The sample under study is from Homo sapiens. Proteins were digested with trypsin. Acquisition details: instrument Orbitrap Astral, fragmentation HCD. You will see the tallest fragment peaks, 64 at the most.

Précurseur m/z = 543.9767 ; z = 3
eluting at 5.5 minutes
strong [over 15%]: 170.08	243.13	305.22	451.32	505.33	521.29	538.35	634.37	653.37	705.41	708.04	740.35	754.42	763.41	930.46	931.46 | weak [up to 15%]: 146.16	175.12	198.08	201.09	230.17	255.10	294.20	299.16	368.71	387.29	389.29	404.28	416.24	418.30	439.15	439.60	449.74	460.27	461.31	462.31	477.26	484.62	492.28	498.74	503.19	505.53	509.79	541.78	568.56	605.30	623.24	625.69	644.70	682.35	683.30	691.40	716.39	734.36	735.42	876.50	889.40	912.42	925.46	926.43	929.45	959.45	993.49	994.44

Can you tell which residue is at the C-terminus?
K, that is, lysine.

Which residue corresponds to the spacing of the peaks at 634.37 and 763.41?
The gap is 129.04, which matches glutamate (E), residue mass 129.04.

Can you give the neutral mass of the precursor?
1628.908 Da, from (m/z − 1.00728) × 3.

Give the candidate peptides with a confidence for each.
  (+304.21)-TDLEITDSK(+304.21), 99%

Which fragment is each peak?
305.22 [intact tag], 368.71 [y4-H2O^2+], 451.32 [y1], 521.29 [b2], 538.35 [y2], 634.37 [b3], 653.37 [y3], 735.42 [a4], 754.42 [y4], 763.41 [b4], 876.50 [b5]

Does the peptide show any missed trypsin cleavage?
No site was missed.

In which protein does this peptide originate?
Phosphatidylinositol 4-phosphate 3-kinase C2 domain-containing subunit alpha (PIK3C2A, O00443), residues 244 to 252.